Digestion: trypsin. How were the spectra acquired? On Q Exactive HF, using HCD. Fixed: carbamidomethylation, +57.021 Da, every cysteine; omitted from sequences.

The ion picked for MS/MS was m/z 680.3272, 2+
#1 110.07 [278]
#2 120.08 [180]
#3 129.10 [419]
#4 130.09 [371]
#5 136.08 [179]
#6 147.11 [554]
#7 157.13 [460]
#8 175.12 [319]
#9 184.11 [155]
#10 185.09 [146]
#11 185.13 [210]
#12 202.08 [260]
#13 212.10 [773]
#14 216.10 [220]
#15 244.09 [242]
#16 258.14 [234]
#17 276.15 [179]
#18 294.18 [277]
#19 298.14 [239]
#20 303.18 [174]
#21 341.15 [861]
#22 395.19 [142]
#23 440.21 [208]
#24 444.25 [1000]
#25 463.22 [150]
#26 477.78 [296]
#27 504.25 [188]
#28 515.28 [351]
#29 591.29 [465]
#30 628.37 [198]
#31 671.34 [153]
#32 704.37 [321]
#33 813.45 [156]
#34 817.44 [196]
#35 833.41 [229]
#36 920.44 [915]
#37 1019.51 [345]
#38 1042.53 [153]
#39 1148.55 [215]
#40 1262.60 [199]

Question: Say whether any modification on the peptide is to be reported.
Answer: None to report.

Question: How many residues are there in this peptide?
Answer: The peptide is 13 residues long.

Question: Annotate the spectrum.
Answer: {"y1-H2O": 129.10, "y1-NH3": 130.09, "y1": 147.11, "y2-H2O": 258.14, "y2": 276.15, "internal PAE": 298.14, "y4": 444.25, "y5": 515.28, "y6": 628.37, "y8": 813.45}

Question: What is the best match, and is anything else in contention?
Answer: DSNTENALAPAEK - very high